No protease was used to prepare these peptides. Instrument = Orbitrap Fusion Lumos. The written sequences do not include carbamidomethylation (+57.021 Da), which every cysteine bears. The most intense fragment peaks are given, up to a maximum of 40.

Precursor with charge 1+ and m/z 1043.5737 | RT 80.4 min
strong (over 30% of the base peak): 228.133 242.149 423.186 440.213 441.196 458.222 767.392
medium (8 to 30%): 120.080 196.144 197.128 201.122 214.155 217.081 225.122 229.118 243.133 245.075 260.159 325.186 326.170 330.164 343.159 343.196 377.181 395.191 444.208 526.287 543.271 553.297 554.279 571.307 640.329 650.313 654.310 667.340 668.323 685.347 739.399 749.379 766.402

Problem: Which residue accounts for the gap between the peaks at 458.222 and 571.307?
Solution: The interval measures 113.085 and matches leucine or isoleucine (L/I), residue mass 113.084.

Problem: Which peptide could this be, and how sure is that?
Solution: QLTDLNVQL
Chance of being right: 99%
Other candidates: none in contention

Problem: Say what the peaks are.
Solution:
int. DL-CO	201.12
a2	214.16
int. TD	217.08
int. LN	228.13
int. DL	229.12
b2	242.15
y2	260.16
int. LTD	330.16
int. DLN	343.16
b3	343.20
b4-H2O	440.21
b4-NH3	441.20
int. TDLN	444.21
b4	458.22
b5-H2O	553.30
b5-NH3	554.28
b5	571.31
b6-H2O	667.34
b6-NH3	668.32
b6	685.35
b7-H2O	766.40
b7-NH3	767.39

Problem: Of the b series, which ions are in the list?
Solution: b2, b3, b4, b5 and b6.

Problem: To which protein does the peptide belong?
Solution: Golgin subfamily A member 4 (GOLGA4, Q13439, Homo sapiens), residues 1375 to 1383.

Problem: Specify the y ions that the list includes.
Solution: y2.

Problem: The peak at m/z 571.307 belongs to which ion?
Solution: mz=571.307; ion=b5; description=the first 5 residues (QLTDL), charge 1+